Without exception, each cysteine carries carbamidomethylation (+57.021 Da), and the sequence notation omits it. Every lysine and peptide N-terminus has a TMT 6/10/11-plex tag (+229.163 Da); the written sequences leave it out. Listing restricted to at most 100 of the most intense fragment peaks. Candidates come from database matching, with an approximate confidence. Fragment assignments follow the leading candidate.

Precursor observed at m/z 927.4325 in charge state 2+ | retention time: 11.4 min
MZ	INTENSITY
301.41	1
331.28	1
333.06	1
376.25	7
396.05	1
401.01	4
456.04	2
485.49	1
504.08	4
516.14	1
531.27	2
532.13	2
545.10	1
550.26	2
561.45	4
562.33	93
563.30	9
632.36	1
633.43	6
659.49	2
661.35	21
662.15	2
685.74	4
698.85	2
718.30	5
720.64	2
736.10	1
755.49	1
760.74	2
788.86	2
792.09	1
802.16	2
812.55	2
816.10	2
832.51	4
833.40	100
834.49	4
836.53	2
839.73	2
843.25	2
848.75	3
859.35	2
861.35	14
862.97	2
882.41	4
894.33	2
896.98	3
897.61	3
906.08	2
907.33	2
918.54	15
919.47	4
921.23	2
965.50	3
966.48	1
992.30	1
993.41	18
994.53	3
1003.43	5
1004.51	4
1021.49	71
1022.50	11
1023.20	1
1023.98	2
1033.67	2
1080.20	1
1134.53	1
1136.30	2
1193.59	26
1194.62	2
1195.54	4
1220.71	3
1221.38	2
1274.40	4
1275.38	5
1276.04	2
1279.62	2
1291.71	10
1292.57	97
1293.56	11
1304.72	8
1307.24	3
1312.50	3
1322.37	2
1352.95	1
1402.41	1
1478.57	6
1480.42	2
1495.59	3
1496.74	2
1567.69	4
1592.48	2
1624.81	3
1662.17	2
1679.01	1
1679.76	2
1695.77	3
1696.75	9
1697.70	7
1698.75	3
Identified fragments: 376.25 y1 | 562.33 y2 | 563.30 y2 isotope | 633.43 a4 | 661.35 b4 | 718.30 b5 | 833.40 b6 | 834.49 b6 isotope | 861.35 y5 | 918.54 precursor-H2O++ | 993.41 b7 | 994.53 b7 isotope | 1003.43 y6-H2O | 1021.49 y6 | 1022.50 y6 isotope | 1193.59 y8 | 1194.62 y8 isotope | 1274.40 b10-H2O | 1275.38 b10-NH3 | 1292.57 b10 | 1293.56 b10 isotope | 1304.72 y9-H2O | 1478.57 b11 | 1567.69 y11
Candidate: GNMEGDCPSDWK
Reliability: 99%
Calculated mass: 1852.8490 Da
Matched intensity: 75%
Backbone bonds with an ion: 7 of 11
Organism: Homo sapiens
Observed mass: 1852.850 Da

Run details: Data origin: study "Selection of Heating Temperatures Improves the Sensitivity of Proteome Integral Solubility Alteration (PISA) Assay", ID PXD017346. The sample was taken from Homo sapiens. Sample details: material: cell line lysate. Protease for the digest: trypsin. Acquisition details: instrument Orbitrap Fusion, fragmentation CID. Fragment m/z values are accurate only to about 0.5.